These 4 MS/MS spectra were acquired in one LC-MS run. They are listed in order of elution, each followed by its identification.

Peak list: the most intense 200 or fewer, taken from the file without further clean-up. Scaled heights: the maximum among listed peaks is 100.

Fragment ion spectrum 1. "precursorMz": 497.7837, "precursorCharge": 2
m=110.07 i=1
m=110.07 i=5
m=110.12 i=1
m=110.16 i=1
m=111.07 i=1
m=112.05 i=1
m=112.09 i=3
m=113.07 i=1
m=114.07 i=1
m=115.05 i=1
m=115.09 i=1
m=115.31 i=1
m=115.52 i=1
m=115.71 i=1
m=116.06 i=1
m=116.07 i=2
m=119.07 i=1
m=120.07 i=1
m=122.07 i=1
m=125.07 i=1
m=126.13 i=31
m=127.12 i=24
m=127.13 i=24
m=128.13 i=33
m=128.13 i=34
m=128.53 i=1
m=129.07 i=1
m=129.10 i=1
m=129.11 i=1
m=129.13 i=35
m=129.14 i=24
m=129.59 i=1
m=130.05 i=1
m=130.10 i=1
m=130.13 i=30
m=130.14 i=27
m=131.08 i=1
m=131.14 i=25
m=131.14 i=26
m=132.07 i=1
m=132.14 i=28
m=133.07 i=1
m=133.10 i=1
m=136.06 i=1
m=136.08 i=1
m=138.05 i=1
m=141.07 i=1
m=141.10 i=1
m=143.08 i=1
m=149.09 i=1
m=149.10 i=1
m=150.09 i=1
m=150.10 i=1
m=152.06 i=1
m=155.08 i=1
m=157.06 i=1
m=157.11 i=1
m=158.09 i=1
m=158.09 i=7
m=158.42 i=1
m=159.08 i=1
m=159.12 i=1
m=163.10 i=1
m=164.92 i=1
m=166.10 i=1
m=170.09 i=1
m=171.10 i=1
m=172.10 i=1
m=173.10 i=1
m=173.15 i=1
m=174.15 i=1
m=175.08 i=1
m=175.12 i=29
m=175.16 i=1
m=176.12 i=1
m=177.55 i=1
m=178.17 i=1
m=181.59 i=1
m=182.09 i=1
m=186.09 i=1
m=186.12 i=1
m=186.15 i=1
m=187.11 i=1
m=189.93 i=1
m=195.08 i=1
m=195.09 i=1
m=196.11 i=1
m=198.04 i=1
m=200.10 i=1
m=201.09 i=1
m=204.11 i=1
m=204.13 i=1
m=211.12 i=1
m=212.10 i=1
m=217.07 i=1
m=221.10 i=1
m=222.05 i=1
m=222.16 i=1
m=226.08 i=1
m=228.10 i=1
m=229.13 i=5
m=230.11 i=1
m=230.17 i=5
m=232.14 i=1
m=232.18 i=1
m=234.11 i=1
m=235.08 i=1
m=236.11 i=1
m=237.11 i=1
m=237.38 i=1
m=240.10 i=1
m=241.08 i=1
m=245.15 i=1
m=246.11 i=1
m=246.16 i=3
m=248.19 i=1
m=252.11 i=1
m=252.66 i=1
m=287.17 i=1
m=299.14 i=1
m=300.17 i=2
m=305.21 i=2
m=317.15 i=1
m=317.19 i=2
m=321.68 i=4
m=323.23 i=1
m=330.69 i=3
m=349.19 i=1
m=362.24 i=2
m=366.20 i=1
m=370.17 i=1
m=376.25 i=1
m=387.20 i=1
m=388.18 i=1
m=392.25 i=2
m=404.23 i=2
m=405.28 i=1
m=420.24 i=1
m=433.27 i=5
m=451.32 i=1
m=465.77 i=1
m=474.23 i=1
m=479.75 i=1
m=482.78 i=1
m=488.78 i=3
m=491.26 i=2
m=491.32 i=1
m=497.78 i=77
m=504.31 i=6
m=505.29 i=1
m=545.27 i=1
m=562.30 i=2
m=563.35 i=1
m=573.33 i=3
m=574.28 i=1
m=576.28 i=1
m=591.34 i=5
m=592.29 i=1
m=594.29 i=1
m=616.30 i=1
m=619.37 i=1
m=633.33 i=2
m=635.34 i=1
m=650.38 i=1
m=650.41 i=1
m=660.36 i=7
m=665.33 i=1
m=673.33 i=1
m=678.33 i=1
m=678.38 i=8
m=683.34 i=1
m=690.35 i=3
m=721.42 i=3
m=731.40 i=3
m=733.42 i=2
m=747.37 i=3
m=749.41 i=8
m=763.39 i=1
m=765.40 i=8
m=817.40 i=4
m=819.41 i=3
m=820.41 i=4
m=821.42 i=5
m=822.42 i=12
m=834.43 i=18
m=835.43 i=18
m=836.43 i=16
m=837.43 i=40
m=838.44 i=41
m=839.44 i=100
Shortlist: {"(tmtpro)-GAASSAAR": "99%"}
Molecular formula: C34[13C]7H72N12[15N]2O14 | Neutral mass: 993.553 Da | Order taken from the database: none
Peak identities: 112.09 imm R-NH3, 126.13 reporter, 127.12 reporter, 127.13 reporter, 128.13 reporter, 128.13 reporter, 129.11 imm R, 129.13 reporter, 129.14 reporter, 130.13 reporter, 130.14 reporter, 131.14 reporter, 131.14 reporter, 132.14 reporter, 157.11 y1-H2O, 158.09 y1-NH3, 175.12 y1, 176.12 y1 13C, 212.10 int AAS-H2O, 228.10 int ASS-H2O, 229.13 y2-NH3, 230.11 int AAS, 246.11 int ASS, 246.16 y2, 300.17 y3-NH3, 305.21 intact tag, 317.15 int AASS, 317.19 y3, 362.24 b1, 387.20 y4-NH3, 404.23 y4, 405.28 a2, 433.27 b2, 474.23 y5-NH3, 488.78 prec-H2O²⁺, 491.26 y5, 497.78 prec²⁺, 504.31 b3, 545.27 y6-NH3, 562.30 y6, 563.35 a4, 573.33 b4-H2O, 591.34 b4, 616.30 y7-NH3, 633.33 y7, 650.38 a5, 660.36 b5-H2O, 678.38 b5, 721.42 a6, 731.40 b6-H2O, 749.41 b6

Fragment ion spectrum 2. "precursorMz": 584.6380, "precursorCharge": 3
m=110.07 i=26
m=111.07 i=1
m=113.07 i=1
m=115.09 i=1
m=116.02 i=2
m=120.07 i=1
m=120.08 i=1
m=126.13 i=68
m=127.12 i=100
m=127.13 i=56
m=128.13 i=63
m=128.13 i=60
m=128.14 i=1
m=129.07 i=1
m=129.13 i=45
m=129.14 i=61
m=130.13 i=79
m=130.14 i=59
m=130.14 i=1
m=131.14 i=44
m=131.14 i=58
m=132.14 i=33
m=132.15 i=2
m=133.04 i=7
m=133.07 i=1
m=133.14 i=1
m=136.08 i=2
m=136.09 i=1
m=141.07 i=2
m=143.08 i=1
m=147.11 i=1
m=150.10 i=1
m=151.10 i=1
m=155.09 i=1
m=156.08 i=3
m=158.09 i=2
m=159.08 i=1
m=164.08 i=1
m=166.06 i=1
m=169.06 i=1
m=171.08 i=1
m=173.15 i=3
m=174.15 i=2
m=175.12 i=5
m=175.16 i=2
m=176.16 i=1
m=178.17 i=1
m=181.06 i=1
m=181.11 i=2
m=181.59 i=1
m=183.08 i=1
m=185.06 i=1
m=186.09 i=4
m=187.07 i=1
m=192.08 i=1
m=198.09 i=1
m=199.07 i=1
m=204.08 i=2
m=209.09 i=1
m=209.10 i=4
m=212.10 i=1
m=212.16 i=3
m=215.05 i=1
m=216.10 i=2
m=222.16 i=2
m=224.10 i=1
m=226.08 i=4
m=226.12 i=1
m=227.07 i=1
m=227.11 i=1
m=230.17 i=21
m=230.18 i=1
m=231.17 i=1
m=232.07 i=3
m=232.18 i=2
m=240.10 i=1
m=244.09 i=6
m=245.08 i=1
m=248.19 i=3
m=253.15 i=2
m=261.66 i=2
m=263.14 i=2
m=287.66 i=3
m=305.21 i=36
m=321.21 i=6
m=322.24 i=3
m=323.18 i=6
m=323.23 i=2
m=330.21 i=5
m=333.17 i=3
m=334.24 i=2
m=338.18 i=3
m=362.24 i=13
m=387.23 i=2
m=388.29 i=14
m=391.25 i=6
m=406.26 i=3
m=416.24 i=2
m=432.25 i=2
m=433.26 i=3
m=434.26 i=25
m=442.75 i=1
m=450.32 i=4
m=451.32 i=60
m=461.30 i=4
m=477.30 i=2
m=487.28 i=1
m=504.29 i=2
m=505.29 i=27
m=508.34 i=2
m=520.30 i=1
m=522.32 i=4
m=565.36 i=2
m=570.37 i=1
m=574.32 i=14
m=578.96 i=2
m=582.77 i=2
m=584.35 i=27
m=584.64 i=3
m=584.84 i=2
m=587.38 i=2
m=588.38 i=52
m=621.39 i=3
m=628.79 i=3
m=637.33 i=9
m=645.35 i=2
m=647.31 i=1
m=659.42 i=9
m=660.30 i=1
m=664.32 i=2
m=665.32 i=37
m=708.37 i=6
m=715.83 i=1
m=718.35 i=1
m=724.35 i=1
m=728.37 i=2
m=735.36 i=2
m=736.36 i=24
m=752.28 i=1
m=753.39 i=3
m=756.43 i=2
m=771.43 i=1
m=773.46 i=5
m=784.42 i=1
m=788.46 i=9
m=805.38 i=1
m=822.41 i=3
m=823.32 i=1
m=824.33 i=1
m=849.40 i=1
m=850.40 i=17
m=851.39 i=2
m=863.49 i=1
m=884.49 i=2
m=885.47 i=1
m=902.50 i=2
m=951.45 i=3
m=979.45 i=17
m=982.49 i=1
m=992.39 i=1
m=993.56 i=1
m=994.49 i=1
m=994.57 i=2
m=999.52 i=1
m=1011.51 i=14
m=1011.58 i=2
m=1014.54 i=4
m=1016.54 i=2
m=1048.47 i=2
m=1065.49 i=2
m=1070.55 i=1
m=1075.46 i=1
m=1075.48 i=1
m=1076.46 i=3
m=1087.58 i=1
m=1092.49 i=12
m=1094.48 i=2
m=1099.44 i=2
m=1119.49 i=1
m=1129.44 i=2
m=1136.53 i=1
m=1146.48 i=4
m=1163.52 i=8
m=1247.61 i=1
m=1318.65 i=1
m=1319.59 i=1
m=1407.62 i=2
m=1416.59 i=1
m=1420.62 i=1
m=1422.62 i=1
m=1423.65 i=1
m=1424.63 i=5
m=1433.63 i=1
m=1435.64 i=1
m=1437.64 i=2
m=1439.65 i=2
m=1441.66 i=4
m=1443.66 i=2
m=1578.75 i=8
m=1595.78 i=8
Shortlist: {"(tmtpro)-EAC(cam)ANENAHK(tmtpro)": "99%"}
Molecular formula: C60[13C]14H120N18[15N]4O24S | Neutral mass: 1750.892 Da | Order taken from the database: none
Peak identities: 110.07 imm H, 111.07 imm H 13C, 126.13 reporter, 127.12 reporter, 127.13 reporter, 128.13 reporter, 128.13 reporter, 128.14 reporter, 129.13 reporter, 129.14 reporter, 130.13 reporter, 130.14 reporter, 130.14 reporter, 131.14 reporter, 131.14 reporter, 132.14 reporter, 132.15 reporter, 133.04 imm C(cam), 133.14 reporter, 158.09 int AN-CO, 181.11 int AH-CO, 186.09 int AN, 204.08 int AC(cam)-CO, 209.10 int AH, 216.10 int NE-CO, 226.08 int NE-H2O, 232.07 int AC(cam), 244.09 int NE, 305.21 intact tag, 330.21 y3²⁺, 387.23 y4²⁺, 406.26 a1, 434.26 b1, 442.75 y5-H2O²⁺, 451.32 y1, 477.30 a2, 487.28 b2-H2O, 505.29 b2, 570.37 y2-H2O, 578.96 prec-NH3³⁺, 584.64 prec³⁺, 588.38 y2, 637.33 a3, 647.31 b3-H2O, 659.42 y3, 665.32 b3, 708.37 a4, 718.35 b4-H2O, 736.36 b4, 756.43 y4-NH3, 773.46 y4, 822.41 a5, 850.40 b5, 884.49 y5-H2O, 885.47 y5-NH3, 902.50 y5, 951.45 a6, 979.45 b6, 999.52 y6-NH3, 1016.54 y6, 1070.55 y7-NH3, 1075.48 b7-H2O, 1076.46 b7-NH3, 1087.58 y7, 1247.61 y8, 1318.65 y9

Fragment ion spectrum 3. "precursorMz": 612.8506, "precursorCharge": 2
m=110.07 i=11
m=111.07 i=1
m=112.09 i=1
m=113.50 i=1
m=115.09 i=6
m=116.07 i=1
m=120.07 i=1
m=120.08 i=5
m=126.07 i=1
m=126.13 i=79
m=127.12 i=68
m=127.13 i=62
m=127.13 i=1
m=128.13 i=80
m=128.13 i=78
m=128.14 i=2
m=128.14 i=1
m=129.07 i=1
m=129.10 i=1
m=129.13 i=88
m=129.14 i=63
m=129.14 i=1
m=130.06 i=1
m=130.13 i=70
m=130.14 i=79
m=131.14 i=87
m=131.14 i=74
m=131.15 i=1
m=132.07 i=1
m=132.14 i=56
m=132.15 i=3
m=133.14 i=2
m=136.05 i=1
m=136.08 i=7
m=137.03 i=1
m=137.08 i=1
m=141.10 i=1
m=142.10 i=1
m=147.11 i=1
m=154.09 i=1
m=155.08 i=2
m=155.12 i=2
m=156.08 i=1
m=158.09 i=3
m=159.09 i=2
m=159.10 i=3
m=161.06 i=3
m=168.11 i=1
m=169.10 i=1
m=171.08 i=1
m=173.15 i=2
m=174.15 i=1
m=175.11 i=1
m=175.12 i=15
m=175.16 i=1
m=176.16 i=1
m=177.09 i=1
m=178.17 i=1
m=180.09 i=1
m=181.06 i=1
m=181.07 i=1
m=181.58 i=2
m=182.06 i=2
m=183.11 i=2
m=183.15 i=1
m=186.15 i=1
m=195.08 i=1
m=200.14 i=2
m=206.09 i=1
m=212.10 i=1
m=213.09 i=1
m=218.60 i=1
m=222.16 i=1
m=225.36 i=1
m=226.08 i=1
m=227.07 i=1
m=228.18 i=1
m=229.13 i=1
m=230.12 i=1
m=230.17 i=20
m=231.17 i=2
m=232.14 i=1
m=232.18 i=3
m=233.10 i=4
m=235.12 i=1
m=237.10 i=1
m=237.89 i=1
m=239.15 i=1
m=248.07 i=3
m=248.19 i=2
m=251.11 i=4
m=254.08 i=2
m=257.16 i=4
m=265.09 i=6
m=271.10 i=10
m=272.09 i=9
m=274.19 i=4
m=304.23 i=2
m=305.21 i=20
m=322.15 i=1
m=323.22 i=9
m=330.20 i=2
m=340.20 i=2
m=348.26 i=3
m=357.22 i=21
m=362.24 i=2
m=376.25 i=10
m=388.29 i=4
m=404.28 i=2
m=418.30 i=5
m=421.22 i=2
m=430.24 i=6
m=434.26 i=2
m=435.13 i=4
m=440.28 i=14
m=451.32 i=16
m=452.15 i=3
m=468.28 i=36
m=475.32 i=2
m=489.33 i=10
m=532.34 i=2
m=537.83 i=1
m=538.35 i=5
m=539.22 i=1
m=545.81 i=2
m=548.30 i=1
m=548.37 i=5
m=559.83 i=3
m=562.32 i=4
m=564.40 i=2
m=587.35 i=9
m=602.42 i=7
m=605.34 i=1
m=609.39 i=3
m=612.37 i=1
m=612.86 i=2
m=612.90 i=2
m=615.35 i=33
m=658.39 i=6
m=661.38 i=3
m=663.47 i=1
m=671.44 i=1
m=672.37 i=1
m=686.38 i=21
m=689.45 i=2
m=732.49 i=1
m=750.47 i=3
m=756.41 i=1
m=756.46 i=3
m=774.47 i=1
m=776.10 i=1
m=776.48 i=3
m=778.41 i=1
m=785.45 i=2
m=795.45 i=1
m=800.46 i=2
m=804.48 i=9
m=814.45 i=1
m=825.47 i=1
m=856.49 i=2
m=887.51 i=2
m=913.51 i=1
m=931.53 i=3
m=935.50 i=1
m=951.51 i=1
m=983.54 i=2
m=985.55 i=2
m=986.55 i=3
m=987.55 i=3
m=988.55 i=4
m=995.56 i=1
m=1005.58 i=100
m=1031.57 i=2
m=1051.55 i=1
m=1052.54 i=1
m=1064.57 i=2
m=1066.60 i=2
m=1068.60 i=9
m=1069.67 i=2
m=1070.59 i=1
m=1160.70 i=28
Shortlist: {"(tmtpro)-ALLSDM(ox)VR": "90%"}
Molecular formula: C46[13C]7H94N12[15N]2O16S | Neutral mass: 1223.687 Da | Order taken from the database: none
Peak identities: 112.09 imm R-NH3, 126.13 reporter, 127.12 reporter, 127.13 reporter, 127.13 reporter, 128.13 reporter, 128.13 reporter, 128.14 reporter, 128.14 reporter, 129.13 reporter, 129.14 reporter, 129.14 reporter, 130.13 reporter, 130.14 reporter, 131.14 reporter, 131.14 reporter, 131.15 reporter, 132.14 reporter, 132.15 reporter, 133.14 reporter, 158.09 y1-NH3, 175.12 y1, 257.16 y2-NH3, 274.19 y2, 305.21 intact tag, 348.26 a1, 357.22 y3-CH4SO, 376.25 b1, 421.22 y3, 489.33 b2, 602.42 b3, 671.44 b4-H2O, 672.37 y6-CH4SO, 689.45 b4, 776.48 a5, 785.45 y7-CH4SO, 804.48 b5, 887.51 b6-CH4SO, 951.51 b6

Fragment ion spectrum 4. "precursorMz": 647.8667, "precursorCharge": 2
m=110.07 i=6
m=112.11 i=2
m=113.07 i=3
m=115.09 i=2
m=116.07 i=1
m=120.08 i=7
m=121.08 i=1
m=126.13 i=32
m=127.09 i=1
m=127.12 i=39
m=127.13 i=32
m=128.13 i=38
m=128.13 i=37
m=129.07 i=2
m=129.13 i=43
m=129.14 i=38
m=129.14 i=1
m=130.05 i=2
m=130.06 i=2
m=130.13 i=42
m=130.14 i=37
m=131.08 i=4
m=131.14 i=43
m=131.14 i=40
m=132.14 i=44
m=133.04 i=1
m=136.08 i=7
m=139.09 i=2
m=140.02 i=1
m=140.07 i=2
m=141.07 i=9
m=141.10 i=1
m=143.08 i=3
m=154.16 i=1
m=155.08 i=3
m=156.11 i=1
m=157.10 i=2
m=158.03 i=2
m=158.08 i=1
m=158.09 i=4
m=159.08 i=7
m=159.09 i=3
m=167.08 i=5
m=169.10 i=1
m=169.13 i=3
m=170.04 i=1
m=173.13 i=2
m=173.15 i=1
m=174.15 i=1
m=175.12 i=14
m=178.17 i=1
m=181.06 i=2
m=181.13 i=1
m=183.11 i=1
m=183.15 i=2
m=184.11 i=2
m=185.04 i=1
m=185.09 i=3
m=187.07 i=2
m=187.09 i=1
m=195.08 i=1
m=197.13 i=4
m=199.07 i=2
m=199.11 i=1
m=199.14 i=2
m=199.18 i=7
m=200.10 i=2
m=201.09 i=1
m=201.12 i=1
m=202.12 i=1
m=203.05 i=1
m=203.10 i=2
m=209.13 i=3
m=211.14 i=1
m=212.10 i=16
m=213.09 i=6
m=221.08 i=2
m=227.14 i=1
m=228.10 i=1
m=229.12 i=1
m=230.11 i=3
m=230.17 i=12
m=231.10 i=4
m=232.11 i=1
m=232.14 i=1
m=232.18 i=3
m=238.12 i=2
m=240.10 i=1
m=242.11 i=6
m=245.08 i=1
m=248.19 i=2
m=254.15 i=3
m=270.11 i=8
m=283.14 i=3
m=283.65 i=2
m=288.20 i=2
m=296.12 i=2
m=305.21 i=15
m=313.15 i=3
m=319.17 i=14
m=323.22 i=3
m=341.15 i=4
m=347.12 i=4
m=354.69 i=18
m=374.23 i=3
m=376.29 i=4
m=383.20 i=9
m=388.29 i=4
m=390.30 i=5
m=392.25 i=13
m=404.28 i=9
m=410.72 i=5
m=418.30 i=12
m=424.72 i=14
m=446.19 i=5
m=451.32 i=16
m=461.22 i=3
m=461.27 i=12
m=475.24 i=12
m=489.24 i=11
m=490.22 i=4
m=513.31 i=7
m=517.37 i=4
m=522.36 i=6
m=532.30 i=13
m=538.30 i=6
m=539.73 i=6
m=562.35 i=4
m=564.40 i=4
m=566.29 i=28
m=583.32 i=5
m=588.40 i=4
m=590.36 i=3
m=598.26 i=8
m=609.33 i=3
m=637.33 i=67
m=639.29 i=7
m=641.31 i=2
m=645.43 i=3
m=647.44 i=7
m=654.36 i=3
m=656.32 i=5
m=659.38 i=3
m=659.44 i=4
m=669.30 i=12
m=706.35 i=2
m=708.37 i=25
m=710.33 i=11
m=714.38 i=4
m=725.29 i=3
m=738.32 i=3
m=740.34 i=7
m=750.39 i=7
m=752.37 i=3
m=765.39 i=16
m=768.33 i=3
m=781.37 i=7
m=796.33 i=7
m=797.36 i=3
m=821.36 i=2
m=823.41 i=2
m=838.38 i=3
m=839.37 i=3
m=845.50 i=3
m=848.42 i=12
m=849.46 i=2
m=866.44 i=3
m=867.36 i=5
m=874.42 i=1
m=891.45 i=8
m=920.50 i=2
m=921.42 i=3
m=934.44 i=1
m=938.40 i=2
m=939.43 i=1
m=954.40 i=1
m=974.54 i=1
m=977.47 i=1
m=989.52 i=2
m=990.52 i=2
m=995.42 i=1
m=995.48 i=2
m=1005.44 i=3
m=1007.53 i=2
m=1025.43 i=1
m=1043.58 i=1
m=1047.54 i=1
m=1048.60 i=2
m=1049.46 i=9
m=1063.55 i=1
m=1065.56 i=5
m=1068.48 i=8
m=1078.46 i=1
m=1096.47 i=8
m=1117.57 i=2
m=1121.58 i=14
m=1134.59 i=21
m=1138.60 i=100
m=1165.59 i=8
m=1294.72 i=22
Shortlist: {"(tmtpro)-VWC(cam)VASLR": "90%"}
Molecular formula: C52[13C]7H96N14[15N]2O14S | Neutral mass: 1293.719 Da | Order taken from the database: none
Peak identities: 126.13 reporter, 127.12 reporter, 127.13 reporter, 128.13 reporter, 128.13 reporter, 129.13 reporter, 129.14 reporter, 129.14 reporter, 130.13 reporter, 130.14 reporter, 131.14 reporter, 131.14 reporter, 132.14 reporter, 133.04 imm C(cam), 158.09 y1-NH3, 159.09 imm W, 175.12 y1, 288.20 y2, 305.21 intact tag, 376.29 a1, 404.28 b1, 590.36 b2, 750.39 b3, 849.46 b4, 874.42 y7-NH3, 891.45 y7, 920.50 b5, 989.52 b6-H2O, 990.52 b6-H2O 13C, 1007.53 b6, 1294.72 prec

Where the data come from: Sample origin: Mus musculus. The sample: material: chondrocytes; extract: total protein (unenriched); fraction: 06. Proteolysis was carried out with trypsin. Instrument for these spectra: Orbitrap Fusion Lumos.